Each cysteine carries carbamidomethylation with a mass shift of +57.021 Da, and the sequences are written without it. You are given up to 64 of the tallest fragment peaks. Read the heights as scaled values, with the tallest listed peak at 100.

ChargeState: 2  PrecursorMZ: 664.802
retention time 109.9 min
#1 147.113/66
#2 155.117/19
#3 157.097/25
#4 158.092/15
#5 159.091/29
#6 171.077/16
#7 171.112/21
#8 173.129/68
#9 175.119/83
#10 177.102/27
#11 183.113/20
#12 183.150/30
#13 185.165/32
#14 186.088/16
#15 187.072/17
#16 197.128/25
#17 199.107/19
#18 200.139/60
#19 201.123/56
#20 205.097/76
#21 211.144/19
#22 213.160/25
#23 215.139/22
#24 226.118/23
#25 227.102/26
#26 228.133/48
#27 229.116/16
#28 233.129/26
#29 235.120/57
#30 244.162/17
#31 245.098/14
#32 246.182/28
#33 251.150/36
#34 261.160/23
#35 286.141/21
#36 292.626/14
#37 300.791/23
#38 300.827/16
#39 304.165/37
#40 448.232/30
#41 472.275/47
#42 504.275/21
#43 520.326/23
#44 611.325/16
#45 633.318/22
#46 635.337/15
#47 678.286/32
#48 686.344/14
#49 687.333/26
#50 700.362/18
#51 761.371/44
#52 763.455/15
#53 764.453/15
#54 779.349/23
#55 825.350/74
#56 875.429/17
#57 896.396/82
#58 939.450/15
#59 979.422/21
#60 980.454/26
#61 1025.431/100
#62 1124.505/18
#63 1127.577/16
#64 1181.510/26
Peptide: FGVEAFS[Formyl]DCLR [highly likely, 90%]
Chemical formula: C58H85N15O19S
Intensity explained: 32%
From protein: D-beta-hydroxybutyrate dehydrogenase, mitochondrial (Bdh1, P29147)
Taxon: Rattus norvegicus
Precursor neutral mass: 1327.589 Da
Residues whose order the peaks leave open: S7-D8, C9-L10
Annotated peaks: 175.119 [y1]; 448.232 [y3]; 678.286 [y5]; 825.350 [y6]; 896.396 [y7]; 1025.431 [y8]; 1124.505 [y9]; 1181.510 [y10]; 205.097 [b2]; 304.165 [b3]; 158.092 [y1-NH3]; 177.102 [a2]; 286.141 [internal GVE]

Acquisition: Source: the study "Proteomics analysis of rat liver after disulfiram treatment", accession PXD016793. The biological material was derived from Rattus norvegicus. Sample details: strain: Sprague-Dawley; material: liver; treatment: none (standard diet alone); dose: 0 mg/kg body weight; medium: standard diet; time: 12 weeks. Enzyme: trypsin. Fragmentation: HCD; instrument: Q Exactive.